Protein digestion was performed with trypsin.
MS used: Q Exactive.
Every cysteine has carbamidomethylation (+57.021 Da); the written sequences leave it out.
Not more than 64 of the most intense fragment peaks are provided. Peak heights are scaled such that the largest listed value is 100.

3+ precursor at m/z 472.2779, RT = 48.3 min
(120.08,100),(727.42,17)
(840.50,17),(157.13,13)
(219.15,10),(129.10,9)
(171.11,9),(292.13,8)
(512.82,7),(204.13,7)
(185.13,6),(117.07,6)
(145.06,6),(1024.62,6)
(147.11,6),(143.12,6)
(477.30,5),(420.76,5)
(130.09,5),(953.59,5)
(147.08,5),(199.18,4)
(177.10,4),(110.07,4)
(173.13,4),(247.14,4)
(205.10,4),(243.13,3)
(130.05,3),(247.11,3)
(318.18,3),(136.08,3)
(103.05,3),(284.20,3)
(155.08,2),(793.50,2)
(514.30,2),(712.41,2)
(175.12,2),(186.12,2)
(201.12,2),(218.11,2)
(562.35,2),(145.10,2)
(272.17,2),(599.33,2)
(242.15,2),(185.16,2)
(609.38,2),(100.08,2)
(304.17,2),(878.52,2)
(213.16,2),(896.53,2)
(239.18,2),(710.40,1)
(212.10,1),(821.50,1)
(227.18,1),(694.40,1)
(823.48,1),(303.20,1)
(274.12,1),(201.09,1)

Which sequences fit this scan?
1) SGFVALIGRPNVGK (0.99)

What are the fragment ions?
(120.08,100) imm F,(727.42,17) y7
(840.50,17) y8,(157.13,13) internal-AL-CO
(219.15,10) internal-FV-CO,(129.10,9) y1-H2O
(171.11,9) internal-VA,(292.13,8) b3
(512.82,7) y10^2+,(204.13,7) y2
(185.13,6) internal-AL,(117.07,6) a2
(145.06,6) b2,(1024.62,6) y10
(147.11,6) y1,(143.12,6) internal-VA-CO
(477.30,5) y9^2+,(420.76,5) y8^2+
(130.09,5) y1-NH3,(953.59,5) y9
(147.08,5) none,(199.18,4) internal-LI-CO
(177.10,4) internal-GF-CO,(110.07,4) none
(173.13,4) none,(247.14,4) internal-FV
(205.10,4) internal-GF,(243.13,3) none
(130.05,3) none,(247.11,3) none
(318.18,3) internal-FVA,(136.08,3) none
(103.05,3) none,(284.20,3) internal-VAL
(155.08,2) none,(793.50,2) none
(514.30,2) y5,(712.41,2) none
(175.12,2) none,(186.12,2) y2-H2O
(201.12,2) none,(218.11,2) none
(562.35,2) y11^2+,(145.10,2) none
(272.17,2) none,(599.33,2) none
(242.15,2) none,(185.16,2) none
(609.38,2) none,(100.08,2) none
(304.17,2) internal-GFV,(878.52,2) none
(213.16,2) none,(896.53,2) none
(239.18,2) none,(710.40,1) y7-NH3
(212.10,1) internal-PN,(821.50,1) none
(227.18,1) internal-LI,(694.40,1) none
(823.48,1) y8-NH3,(303.20,1) y3
(274.12,1) b3-H2O,(201.09,1) none

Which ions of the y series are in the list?
y1, y2, y3, y5, y7, y8, y9, y10 and y11.

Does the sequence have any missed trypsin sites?
The peptide contains none.